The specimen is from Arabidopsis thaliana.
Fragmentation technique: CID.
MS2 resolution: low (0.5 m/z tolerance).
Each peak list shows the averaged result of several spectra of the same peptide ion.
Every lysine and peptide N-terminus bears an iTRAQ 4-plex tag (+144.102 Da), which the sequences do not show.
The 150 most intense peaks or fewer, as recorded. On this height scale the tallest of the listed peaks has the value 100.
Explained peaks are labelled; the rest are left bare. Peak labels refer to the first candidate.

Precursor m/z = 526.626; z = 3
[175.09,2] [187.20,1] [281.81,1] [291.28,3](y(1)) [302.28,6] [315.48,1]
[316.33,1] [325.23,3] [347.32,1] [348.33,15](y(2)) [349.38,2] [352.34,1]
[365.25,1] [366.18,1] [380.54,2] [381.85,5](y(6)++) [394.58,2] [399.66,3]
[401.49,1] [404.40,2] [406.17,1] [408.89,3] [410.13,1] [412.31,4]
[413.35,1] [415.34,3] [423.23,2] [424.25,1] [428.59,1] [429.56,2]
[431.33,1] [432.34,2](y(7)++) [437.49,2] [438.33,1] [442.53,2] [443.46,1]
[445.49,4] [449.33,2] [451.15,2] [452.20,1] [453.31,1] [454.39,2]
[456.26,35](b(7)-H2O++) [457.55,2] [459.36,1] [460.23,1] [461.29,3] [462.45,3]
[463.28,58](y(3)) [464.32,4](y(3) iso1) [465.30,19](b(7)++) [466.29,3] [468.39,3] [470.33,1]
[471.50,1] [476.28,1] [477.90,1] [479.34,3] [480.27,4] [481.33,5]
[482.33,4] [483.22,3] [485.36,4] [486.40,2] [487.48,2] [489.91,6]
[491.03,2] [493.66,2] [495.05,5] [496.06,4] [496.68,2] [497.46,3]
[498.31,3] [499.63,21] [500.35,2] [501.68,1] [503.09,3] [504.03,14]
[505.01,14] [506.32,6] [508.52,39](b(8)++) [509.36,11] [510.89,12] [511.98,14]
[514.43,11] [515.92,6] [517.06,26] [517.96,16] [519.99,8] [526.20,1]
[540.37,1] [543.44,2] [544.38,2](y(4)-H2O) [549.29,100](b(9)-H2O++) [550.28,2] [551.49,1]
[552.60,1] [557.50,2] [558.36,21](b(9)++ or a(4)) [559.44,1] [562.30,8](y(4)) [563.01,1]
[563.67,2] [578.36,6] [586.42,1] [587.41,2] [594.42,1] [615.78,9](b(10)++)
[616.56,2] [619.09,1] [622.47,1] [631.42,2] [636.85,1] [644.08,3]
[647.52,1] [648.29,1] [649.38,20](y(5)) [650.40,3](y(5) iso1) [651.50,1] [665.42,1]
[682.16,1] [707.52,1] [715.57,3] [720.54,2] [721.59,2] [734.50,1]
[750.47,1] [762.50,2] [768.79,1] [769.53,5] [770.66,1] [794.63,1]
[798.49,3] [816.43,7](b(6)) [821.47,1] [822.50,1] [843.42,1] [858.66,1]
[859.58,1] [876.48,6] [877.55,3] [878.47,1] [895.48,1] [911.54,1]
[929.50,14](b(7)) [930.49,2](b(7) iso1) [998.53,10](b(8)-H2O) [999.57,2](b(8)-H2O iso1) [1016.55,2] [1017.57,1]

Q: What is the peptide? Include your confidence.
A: IVDNETISVDGK (confidence 99%)